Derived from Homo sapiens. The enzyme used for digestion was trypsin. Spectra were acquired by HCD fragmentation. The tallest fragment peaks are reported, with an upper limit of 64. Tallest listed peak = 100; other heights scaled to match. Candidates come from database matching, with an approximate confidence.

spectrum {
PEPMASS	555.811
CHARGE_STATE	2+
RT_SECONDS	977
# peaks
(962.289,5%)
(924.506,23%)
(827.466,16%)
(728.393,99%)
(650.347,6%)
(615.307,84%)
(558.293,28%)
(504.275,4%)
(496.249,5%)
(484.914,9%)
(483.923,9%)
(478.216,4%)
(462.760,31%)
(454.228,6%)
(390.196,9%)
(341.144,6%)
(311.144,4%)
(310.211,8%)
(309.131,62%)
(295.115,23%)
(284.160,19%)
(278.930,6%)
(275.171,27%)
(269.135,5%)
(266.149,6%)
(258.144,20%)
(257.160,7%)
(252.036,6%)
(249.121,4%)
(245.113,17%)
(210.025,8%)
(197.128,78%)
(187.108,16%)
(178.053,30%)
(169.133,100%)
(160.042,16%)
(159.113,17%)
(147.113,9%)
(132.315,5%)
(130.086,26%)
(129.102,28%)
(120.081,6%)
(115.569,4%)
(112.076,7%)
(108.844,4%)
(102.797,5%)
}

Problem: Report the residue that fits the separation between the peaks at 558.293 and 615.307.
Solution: The step is 57.014; glycine (G) has residue mass 57.021 and matches it.

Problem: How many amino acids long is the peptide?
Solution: Number of residues: 11.

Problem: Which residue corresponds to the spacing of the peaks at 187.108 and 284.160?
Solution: For a gap of 97.052, the match is proline (P), with residue mass 97.053.

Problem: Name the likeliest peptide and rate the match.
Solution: VSPVLGPADQK [near certain]

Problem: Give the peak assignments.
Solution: 147.11 = y1; 275.17 = y2; 390.20 = y3; 558.29 = y5; 615.31 = y6; 728.39 = y7; 827.47 = y8; 924.51 = y9; 462.76 = y9++; 187.11 = b2; 284.16 = b3; 129.10 = y1-H2O; 130.09 = y1-NH3; 257.16 = y2-H2O; 258.14 = y2-NH3; 266.15 = b3-H2O; 159.11 = a2; 169.13 = internal-PV-CO; 197.13 = internal-PV; 310.21 = internal-PVL; 341.14 = internal-GPAD

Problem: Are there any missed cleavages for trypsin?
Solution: Zero missed sites.

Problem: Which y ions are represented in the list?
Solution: y1, y2, y3, y5, y6, y7, y8 and y9.